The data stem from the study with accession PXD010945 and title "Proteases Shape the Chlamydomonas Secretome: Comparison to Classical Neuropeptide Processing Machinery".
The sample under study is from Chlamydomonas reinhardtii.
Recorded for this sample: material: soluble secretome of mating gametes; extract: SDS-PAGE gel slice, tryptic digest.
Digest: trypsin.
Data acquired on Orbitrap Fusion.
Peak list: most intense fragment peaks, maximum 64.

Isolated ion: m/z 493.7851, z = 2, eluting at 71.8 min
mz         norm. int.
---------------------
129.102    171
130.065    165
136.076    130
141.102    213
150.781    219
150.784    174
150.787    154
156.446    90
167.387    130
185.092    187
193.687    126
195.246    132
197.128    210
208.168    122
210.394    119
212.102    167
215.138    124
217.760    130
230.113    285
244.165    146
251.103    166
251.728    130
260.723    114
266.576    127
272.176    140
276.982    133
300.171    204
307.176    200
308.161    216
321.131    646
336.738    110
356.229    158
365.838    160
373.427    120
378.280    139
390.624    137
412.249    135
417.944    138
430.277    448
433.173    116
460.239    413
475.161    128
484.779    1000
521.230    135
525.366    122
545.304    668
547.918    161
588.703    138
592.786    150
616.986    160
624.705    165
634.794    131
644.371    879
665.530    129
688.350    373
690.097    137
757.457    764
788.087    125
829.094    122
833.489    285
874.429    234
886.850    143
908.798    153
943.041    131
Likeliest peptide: QTLVDALAR
Chance of being right: 99%
Monoisotopic mass: 985.5556 Da
Precursor error: +0.0 ppm
Explained intensity: 31%
Bonds covered: 4 of 8
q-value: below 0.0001
Identified fragments: 212.10 b2-H2O; 230.11 b2; 430.28 y4; 484.78 parent-H2O²⁺; 545.30 y5; 644.37 y6; 757.46 y7